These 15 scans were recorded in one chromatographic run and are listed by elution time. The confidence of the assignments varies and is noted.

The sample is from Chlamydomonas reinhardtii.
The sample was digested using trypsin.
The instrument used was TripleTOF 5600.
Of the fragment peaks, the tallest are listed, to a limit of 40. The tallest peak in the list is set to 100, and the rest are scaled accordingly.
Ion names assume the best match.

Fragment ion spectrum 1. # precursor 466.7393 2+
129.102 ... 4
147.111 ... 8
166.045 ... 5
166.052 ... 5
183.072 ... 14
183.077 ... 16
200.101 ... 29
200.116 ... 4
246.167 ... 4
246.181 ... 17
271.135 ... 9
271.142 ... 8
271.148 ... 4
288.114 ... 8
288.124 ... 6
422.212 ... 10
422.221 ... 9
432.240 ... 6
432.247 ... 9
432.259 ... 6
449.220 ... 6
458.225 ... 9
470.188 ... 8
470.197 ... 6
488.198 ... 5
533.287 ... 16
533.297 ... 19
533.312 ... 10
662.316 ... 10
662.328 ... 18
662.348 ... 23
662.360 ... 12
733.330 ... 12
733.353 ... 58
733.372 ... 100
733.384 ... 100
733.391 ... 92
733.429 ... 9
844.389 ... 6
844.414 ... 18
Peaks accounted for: {"147.111": "y1", "246.181": "y2", "432.247": "y4", "533.297": "y5", "662.328": "y6", "733.372": "y7", "200.101": "b2", "271.142": "b3", "129.102": "y1-18", "844.414": "y8-17", "422.212": "y8-18^2", "183.077": "b2-17", "458.225": "prec-17^2"}
Proposed peptides: {"AQAETGEVK": "almost certain"}
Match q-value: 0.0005; Protein: Ribulose bisphosphate carboxylase large chain (rbcL, P00877); Protein positions: 228-236; Taxon: Chlamydomonas reinhardtii

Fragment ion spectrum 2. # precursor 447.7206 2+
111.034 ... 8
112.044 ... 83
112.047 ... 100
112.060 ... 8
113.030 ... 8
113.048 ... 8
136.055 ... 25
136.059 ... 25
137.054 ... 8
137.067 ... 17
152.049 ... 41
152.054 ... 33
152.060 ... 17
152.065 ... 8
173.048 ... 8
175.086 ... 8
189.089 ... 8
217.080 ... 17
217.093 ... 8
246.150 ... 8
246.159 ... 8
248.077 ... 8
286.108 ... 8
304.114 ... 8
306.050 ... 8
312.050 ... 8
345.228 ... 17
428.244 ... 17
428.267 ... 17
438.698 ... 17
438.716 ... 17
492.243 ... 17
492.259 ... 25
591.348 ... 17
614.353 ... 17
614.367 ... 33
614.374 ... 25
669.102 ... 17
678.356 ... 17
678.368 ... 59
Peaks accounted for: {"246.159": "y2", "345.228": "y3", "492.259": "y4", "678.356": "y6", "217.080": "b2", "304.114": "b3", "286.108": "b3-18", "189.089": "a2", "438.716": "prec-18^2"}
Proposed peptides: {"TDSVM[Oxidation]VAR": "almost certain"}
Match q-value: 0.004; Protein: Pyruvate kinase (CHLRE_12g533550v5, A8IVR6); Protein positions: 255-262; Taxon: Chlamydomonas reinhardtii

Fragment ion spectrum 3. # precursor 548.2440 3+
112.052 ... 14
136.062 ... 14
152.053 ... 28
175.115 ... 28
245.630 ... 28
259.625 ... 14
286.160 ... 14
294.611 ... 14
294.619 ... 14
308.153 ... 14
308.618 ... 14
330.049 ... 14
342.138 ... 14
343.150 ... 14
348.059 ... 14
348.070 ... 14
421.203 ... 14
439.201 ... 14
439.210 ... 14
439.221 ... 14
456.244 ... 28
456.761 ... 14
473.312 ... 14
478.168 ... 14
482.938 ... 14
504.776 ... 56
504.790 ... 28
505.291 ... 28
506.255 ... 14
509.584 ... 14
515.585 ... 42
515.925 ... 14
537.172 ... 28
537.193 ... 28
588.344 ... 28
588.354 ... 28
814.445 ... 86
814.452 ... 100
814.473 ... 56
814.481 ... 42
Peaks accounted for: {"473.312": "y4", "588.344": "y5", "814.445": "y7", "456.244": "y8^2", "504.776": "y9^2", "286.160": "y5-17^2", "537.172": "b5-98", "515.585": "prec-98^3", "421.203": "int PPPE"}
Proposed peptides: {"GRS[Phospho]SS[Phospho]PPPEDAVKR": "about even", "GRSS[Phospho]S[Phospho]PPPEDAVKR": "less likely", "GRS[Phospho]S[Phospho]SPPPEDAVKR": "less likely"}
The peaks do not settle the modification site.
Protein: WW domain-containing protein (CHLRE_01g010450v5, A0A2K3E5D0); Protein positions: 145-158; Taxon: Chlamydomonas reinhardtii

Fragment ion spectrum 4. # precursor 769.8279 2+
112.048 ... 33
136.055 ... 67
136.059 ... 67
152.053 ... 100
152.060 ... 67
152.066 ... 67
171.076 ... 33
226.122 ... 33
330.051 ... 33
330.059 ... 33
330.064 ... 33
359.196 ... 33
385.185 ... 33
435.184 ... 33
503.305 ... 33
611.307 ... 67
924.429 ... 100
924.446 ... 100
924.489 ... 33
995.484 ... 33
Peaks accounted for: {"611.307": "y5", "924.446": "y10", "995.484": "y11", "359.196": "y3-18", "171.076": "b2-98"}
Proposed peptides: {"S[Phospho]TTSSAGGGAAAYETK": "about even", "ST[Phospho]TSSAGGGAAAYETK": "less likely", "STTS[Phospho]SAGGGAAAYETK": "less likely", "STTSS[Phospho]AGGGAAAYETK": "less likely"}
The peaks do not settle the modification site.
Protein: Methyltransferase type 11 domain-containing protein (CHLRE_12g503650v5, A8IJL8); Protein positions: 38-53; Taxon: Chlamydomonas reinhardtii

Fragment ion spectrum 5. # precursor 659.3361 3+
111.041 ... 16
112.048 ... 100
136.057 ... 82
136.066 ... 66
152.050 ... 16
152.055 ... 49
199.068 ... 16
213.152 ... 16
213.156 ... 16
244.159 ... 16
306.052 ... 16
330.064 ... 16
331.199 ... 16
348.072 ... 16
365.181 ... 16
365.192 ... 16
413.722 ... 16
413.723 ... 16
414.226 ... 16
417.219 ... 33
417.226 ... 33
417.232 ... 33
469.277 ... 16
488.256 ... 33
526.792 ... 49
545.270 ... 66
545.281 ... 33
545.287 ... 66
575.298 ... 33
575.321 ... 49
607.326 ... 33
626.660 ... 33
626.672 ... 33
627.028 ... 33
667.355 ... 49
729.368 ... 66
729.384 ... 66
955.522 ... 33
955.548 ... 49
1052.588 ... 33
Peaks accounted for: {"331.199": "y3", "955.522": "y11", "1052.588": "y12", "526.792": "y12^2", "575.321": "y13^2", "729.384": "b7-98", "365.192": "b7-98^2", "413.722": "b8-98^2", "626.672": "prec-98^3", "414.226": "b8-98^2 isotope"}
Proposed peptides: {"RPT[Phospho]PAHSPPPGAGGLATSPK": "less likely", "RPTPAHS[Phospho]PPPGAGGLATSPK": "less likely"}
The peaks do not settle the modification site.

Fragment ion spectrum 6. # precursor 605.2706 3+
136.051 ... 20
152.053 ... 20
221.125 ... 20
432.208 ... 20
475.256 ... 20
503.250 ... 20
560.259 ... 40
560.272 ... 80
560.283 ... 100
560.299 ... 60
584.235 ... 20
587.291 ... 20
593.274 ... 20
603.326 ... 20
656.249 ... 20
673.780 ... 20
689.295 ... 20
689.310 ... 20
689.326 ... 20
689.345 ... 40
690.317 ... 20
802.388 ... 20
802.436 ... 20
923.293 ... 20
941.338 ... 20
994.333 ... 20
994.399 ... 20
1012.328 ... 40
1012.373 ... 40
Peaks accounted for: {"503.250": "y5", "560.283": "y6", "689.326": "y7", "941.338": "b9", "1012.373": "b10", "656.249": "b13^2", "994.333": "b10-18"}
Proposed peptides: {"KDS[Phospho]GAAEDSALEGAEAGR": "more likely than not", "KDSGAAEDS[Phospho]ALEGAEAGR": "less likely"}
The peaks do not settle the modification site.
Protein: Uncharacterized protein (CHLRE_06g281900v5, A0A2K3DPQ0); Protein positions: 466-483; Taxon: Chlamydomonas reinhardtii

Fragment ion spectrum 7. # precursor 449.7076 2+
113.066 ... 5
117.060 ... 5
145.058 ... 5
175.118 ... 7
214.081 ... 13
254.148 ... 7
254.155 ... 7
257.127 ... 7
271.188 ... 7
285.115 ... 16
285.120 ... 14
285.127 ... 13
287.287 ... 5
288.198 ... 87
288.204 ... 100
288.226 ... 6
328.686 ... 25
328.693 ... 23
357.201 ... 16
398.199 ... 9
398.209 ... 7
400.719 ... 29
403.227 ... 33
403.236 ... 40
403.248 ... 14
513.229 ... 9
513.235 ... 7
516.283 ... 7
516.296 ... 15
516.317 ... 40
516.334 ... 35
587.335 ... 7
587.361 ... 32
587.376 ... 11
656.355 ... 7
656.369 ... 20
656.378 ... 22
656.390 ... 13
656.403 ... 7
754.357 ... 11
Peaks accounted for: {"175.118": "y1", "288.204": "y2", "403.227": "y3", "516.317": "y4", "587.361": "y5", "754.357": "y6", "656.369": "y6-98", "328.693": "y6-98^2", "357.201": "y7-98^2", "214.081": "b3-98", "285.120": "b4-98", "398.199": "b5-98", "513.229": "b6-98", "400.719": "prec-98^2"}
Proposed peptides: {"SGS[Phospho]ALDLR": "almost certain"}
Protein: ATP-binding cassette half-transporter cadmium sensitive 1 (Cds1, Q6VTH1); Protein positions: 901-908; Taxon: Chlamydomonas reinhardtii

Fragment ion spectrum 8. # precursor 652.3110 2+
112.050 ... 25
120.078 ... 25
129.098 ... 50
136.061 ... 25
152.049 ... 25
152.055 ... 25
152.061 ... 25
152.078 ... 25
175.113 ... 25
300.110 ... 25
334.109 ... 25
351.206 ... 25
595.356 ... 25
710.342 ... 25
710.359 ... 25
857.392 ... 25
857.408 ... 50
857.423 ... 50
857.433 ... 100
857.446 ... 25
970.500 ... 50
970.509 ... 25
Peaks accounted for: {"710.342": "y5", "857.408": "y6", "970.500": "y7", "334.109": "b3", "120.078": "imm. F"}
Proposed peptides: {"ADM[Oxidation]IFDEYKR": "highly likely"}
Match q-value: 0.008; Protein: Uncharacterized protein (CHLRE_07g340200v5, A8ITK6); Protein positions: 289-298; Taxon: Chlamydomonas reinhardtii

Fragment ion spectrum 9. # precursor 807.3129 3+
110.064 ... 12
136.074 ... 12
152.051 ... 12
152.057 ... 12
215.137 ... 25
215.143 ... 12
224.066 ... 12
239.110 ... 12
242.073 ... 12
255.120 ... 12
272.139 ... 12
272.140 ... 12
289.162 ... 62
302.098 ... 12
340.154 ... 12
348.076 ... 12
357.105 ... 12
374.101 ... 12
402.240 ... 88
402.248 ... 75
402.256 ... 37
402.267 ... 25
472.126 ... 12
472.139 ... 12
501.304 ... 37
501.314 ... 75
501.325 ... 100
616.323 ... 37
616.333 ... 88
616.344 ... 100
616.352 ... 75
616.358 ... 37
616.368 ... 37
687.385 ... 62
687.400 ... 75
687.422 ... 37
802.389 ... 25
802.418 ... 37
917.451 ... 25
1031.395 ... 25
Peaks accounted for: {"289.162": "y2", "402.248": "y3", "501.314": "y4", "616.344": "y5", "687.385": "y6", "802.418": "y7", "272.139": "y2-17", "340.154": "b3-18", "1031.395": "b8-18", "215.137": "a2", "302.098": "int DDA", "136.074": "imm. Y"}
Proposed peptides: {"ELDM[Oxidation]EHYDDS[Phospho]GDDDADVINR": "more likely than not", "ELDM[Oxidation]EHY[Phospho]DDSGDDDADVINR": "less likely"}
The peaks do not settle the modification site.
Protein: Uncharacterized protein (CHLRE_01g035000v5, A0A2K3E700); Protein positions: 104-123; Taxon: Chlamydomonas reinhardtii

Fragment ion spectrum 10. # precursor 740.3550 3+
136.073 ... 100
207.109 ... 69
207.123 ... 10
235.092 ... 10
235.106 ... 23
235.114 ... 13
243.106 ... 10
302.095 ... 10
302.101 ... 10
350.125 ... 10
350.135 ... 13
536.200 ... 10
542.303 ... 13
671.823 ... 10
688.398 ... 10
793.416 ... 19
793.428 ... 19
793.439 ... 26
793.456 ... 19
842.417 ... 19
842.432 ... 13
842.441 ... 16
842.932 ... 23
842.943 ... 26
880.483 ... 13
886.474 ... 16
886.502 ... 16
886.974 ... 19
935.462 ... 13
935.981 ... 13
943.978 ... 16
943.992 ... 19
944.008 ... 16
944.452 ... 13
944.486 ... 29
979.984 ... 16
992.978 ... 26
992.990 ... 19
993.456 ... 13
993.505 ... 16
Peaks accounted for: {"671.823": "y11^2", "842.417": "y15^2", "935.462": "y17^2", "992.978": "y18^2", "235.106": "b2", "350.135": "b3", "536.200": "b5", "542.303": "y5-98", "793.428": "y15-98^2", "886.474": "y17-98^2", "943.978": "y18-98^2", "207.109": "a2", "136.073": "imm. Y", "886.974": "y17-98^2 isotope"}
Proposed peptides: {"YADGEGGQVAYIAQRT[Phospho]QVGR": "highly likely"}
Protein: cGMP-dependent protein kinase (CHLRE_12g493250v5, A8JDQ7); Protein positions: 8-27; Taxon: Chlamydomonas reinhardtii

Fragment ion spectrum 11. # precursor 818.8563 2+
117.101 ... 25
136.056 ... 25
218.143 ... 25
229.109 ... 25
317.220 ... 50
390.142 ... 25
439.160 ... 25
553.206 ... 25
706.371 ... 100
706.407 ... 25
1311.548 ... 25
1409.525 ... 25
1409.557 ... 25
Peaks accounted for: {"317.220": "y3", "706.371": "y6", "1409.557": "y11", "1311.548": "y11-98"}
Proposed peptides: {"VQS[Phospho]EEYDPYEVAK": "more likely than not", "VQSEEY[Phospho]DPYEVAK": "less likely"}
The peaks do not settle the modification site.
Protein: Eukaryotic translation initiation factor 3 subunit B (CHLRE_03g190100v5, A8IRV6); Protein positions: 2-14; Taxon: Chlamydomonas reinhardtii

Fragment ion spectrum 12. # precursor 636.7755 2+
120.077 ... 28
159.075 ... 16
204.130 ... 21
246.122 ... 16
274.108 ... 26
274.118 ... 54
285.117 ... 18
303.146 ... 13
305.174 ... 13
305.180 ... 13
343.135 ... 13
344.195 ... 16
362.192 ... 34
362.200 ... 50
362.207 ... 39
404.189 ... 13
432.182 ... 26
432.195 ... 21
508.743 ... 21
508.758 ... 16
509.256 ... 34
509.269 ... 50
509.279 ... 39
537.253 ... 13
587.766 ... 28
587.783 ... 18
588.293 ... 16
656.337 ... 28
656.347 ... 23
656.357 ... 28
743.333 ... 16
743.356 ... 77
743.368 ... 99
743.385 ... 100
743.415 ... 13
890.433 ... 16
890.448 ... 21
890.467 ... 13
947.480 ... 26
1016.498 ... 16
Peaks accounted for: {"204.130": "y2", "305.180": "y3", "362.200": "y4", "509.269": "y5", "656.337": "y6", "743.368": "y7", "890.433": "y8", "159.075": "b2", "344.195": "y4-18", "508.743": "y10-98^2", "537.253": "y11-98^2", "285.117": "b4-98", "432.182": "b5-98", "587.783": "prec-98^2"}
Proposed peptides: {"TGS[Phospho]GFSFFGTGK": "almost certain"}
Protein: Uncharacterized protein (CHLRE_02g081250v5, A0A2K3E0L8); Protein positions: 477-488; Taxon: Chlamydomonas reinhardtii

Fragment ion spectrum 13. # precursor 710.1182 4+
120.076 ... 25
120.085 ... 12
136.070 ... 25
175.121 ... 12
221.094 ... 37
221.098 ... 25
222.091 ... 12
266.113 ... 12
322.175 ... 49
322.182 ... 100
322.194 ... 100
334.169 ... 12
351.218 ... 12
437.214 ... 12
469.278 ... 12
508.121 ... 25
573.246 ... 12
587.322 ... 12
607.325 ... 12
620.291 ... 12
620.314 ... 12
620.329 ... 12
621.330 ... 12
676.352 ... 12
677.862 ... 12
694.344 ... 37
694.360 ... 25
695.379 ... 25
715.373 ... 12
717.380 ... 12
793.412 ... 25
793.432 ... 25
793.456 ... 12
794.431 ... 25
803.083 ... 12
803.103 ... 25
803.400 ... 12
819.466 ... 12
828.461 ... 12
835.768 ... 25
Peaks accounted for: {"175.121": "y1", "322.182": "y2", "437.214": "y3", "607.325": "y5", "694.344": "y6", "793.412": "y7", "803.083": "y21^3", "221.094": "b2", "715.373": "b19^3", "676.352": "y6-18", "351.218": "int PPR"}
Proposed peptides: {"YGLPPADRT[Phospho]PPRPGTQLFVSGIDFR": "more likely than not", "YGLPPADRTPPRPGT[Phospho]QLFVSGIDFR": "less likely"}
The peaks do not settle the modification site.
Protein: RRM domain-containing protein (CHLRE_13g602850v5, A0A2K3D171); Protein positions: 120-144; Taxon: Chlamydomonas reinhardtii

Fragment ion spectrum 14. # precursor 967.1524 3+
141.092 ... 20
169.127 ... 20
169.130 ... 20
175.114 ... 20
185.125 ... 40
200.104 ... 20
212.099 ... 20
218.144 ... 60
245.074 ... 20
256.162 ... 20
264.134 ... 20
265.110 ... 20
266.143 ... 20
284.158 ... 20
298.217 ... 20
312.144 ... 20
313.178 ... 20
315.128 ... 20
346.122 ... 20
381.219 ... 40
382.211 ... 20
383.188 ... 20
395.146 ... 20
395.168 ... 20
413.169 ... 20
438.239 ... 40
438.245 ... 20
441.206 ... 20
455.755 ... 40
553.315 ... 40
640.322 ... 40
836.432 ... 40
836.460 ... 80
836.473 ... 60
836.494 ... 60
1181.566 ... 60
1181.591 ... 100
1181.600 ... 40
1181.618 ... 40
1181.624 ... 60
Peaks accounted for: {"381.219": "y3", "553.315": "y5", "640.322": "y6", "836.460": "y8", "1181.566": "y11", "298.217": "b3"}
Proposed peptides: {"LALAQANEVAASALES[Phospho]VDETPVSATYAK": "about even", "LALAQANEVAAS[Phospho]ALESVDETPVSATYAK": "less likely"}
The peaks do not settle the modification site.

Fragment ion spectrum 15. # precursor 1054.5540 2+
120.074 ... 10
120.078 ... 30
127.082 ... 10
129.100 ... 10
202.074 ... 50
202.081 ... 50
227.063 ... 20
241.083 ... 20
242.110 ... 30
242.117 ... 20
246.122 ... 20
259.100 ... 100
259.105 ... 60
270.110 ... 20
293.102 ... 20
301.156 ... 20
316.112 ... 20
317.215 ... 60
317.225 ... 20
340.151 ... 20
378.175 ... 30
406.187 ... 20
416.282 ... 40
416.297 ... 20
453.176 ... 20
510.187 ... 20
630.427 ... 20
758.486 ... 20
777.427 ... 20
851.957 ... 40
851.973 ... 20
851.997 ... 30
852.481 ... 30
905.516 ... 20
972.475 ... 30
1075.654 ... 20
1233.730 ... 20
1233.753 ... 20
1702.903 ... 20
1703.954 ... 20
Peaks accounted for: {"317.215": "y3", "416.282": "y4", "630.427": "y6", "758.486": "y7", "1075.654": "y10", "1233.730": "y12", "1702.903": "y17", "851.957": "y17^2", "202.081": "b2", "259.105": "b3", "120.078": "imm. F"}
Proposed peptides: {"NSGFPGSNNGTGLFQTIVGLK": "highly likely"}
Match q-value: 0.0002; Protein: Phosphoribulokinase, chloroplastic (PRKA, P19824); Protein positions: 339-359; Taxon: Chlamydomonas reinhardtii